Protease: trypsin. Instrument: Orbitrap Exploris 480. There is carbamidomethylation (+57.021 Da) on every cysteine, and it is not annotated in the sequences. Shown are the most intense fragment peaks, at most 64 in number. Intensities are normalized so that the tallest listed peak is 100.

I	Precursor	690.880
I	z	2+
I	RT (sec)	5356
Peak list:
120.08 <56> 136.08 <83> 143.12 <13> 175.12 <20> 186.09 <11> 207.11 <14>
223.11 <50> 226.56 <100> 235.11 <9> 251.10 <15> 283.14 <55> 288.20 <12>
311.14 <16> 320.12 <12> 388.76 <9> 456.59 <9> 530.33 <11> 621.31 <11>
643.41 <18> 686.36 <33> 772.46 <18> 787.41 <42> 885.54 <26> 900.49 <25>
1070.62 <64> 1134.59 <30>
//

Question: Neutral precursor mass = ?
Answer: Subtract 1.00728 from the m/z and multiply the result by 2: 1379.745 Da.

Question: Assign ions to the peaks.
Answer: y1 (175.12), y2 (288.20), y4 (530.33), y5 (643.41), y6 (772.46), y7 (885.54), y9 (1070.62), b2 (311.14), a2 (283.14), int. GQ (186.09), F immonium (120.08), Y immonium (136.08)

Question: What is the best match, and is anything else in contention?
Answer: YFGQLELLELR - 0.99

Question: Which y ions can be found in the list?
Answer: y1, y2, y4, y5, y6, y7 and y9.

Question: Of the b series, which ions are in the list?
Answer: b2.

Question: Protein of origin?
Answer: BRO domain-containing protein 1 (DAEQUDRAFT_697898, A0A165LXU3, Daedalea quercina), residues 70 to 80 (shared; other genes: 1).

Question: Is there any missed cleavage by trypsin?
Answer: None were missed.